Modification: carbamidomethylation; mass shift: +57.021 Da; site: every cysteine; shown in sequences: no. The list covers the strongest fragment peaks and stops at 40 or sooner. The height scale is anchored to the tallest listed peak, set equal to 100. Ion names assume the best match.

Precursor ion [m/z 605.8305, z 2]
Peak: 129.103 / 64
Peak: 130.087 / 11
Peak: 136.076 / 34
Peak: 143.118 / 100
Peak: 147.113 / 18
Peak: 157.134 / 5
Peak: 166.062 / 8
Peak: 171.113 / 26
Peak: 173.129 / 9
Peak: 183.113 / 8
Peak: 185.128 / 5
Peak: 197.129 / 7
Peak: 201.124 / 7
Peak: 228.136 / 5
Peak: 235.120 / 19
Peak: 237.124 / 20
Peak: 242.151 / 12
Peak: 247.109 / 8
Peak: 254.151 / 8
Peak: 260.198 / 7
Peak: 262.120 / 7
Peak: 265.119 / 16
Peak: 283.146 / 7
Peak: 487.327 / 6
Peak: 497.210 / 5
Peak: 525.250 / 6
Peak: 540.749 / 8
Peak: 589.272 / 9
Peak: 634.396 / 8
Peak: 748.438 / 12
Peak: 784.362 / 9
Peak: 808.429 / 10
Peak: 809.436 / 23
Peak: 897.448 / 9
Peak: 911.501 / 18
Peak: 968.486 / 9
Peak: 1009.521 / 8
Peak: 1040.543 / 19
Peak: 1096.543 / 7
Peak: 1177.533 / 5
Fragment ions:
129.103	y1-18
130.087	y1-17
136.076	immonium Y
143.118	a2
147.113	y1
171.113	b2
228.136	int(NL)
260.198	y2
262.120	int(NF)
487.327	y4
634.396	y5
748.438	y6
911.501	y7
1040.543	y8
Best hit: GIEYNFNLLK
Match confidence: 0.99
Calculated monoisotopic mass: 1209.6394 Da | Precursor mass error: +5.8 ppm | Intensity explained: 58% | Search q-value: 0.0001 | Observed mass: 1209.646 Da

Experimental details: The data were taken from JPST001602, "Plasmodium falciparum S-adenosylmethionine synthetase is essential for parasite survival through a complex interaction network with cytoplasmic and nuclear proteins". The sample: organism: Plasmodium falciparum; strain: NF54; extract: streptavidin pull-down of biotinylated proteins; method: nanoLC-MS/MS Orbitrap Exploris 480 DDA positive mode. The digesting enzyme was trypsin. Precursor fragmentation: HCD.